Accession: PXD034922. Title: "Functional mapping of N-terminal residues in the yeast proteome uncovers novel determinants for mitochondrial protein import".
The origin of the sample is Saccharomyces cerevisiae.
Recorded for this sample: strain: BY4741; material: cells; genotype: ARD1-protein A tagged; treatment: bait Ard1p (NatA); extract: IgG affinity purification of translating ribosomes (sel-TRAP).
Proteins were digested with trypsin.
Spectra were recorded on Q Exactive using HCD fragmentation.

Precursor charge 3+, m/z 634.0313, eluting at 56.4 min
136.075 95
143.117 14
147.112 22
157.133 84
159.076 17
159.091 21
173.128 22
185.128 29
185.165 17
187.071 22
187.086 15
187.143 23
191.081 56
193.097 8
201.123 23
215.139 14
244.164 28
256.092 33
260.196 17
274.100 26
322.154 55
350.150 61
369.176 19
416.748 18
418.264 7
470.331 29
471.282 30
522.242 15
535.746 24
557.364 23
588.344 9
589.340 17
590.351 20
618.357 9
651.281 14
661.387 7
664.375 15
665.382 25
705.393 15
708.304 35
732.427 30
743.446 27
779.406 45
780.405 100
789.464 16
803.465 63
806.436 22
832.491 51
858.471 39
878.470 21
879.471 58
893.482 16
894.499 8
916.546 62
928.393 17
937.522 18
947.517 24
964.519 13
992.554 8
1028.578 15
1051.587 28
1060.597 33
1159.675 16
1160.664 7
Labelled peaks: [(147.112, "y(1)"), (244.164, "y(2)"), (832.491, "y(7)"), (416.748, "y(7)²⁺"), (947.517, "y(8)"), (1060.597, "y(9)"), (1159.675, "y(10)"), (858.471, "y(15)²⁺"), (185.128, "b(2)"), (157.133, "a(2)"), (136.075, "imm(Y)")]
Ranking:
1. AIENSLLVLDPTYVKPK: 90%
Modifications: none | Chemical formula: C88H146N20O26 | Precursor mass error: +0.2 ppm | Matched intensity: 25% | Bonds covered: 7 of 16 | Source protein: Nuclear segregation protein BFR1 (BFR1, P38934) | Residues: 291-307 | Organism: Saccharomyces cerevisiae | Measured neutral mass: 1899.072 Da | Residues the ladder does not order: A1-I2, E3-L7, P11-K15